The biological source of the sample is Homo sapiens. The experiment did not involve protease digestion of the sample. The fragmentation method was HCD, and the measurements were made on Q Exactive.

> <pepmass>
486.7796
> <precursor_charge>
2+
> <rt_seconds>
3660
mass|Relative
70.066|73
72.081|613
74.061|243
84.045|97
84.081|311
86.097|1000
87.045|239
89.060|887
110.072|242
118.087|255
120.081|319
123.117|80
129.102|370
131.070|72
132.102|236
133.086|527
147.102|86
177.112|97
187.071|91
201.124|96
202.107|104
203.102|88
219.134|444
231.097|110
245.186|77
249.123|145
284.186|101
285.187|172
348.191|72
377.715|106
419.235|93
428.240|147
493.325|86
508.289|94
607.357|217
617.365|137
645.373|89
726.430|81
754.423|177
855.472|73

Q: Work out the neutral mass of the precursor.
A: Mass (neutral) 971.545 Da, computed as (m/z − 1.00728) × 2.

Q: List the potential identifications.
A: KEHLVFTV (prob. 0.99)

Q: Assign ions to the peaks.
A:
Imm-V	72.081
Imm-T	74.061
Imm-E-H2O	84.045
Imm-K-NH3	84.081
Imm-L/I	86.097
Imm-H	110.072
y1	118.087
Imm-F	120.081
y2-H2O	201.124
y2	219.134
internal FT	249.123
y3-H2O	348.191
b6++	377.715
b7-H2O++	419.235
b7++	428.240
b4	508.289
b5	607.357
a6	726.430
b6	754.423
b7	855.472

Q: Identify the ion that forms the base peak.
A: The signal at m/z 86.097 is annotated Imm-L/I: the immonium ion of leucine or isoleucine.

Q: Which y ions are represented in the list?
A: y1 and y2.

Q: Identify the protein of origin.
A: Mucosa-associated lymphoid tissue lymphoma translocation protein 1 (MALT1, Q9UDY8), residues 679 to 686.

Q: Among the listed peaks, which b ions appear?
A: b4, b5, b6 and b7.